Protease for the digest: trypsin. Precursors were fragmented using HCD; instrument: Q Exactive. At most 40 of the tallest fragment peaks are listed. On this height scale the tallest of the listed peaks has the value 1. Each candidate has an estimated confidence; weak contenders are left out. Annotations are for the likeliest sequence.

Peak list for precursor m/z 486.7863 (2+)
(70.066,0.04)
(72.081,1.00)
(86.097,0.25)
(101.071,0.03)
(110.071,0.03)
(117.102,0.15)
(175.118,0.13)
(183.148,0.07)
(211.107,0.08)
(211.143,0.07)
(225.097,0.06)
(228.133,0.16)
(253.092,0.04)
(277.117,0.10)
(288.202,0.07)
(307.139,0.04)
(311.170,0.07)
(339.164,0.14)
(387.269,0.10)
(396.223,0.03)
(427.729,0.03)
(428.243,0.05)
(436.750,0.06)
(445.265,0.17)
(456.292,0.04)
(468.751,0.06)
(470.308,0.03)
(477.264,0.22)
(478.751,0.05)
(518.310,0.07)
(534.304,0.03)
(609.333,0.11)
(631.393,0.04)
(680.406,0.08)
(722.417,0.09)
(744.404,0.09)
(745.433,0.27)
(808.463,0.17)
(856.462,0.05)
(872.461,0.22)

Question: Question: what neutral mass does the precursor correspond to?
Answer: It comes to 971.558 Da, via (m/z − 1.00728) × 2.

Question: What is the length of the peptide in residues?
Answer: It has 8 residues.

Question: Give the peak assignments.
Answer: y1 +R 175.118; y2 +L 288.202; y3 +V 387.269; y4 +M 518.310; y5 +L 631.393; y6 +N 745.433; b2 +VQ 228.133; y7-17 856.462; b2-17 211.107; Imm-V 72.081; Imm-L/I 86.097; Imm-Q 101.071

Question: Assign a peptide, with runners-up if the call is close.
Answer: VQNLMVLR
Estimated confidence: 0.99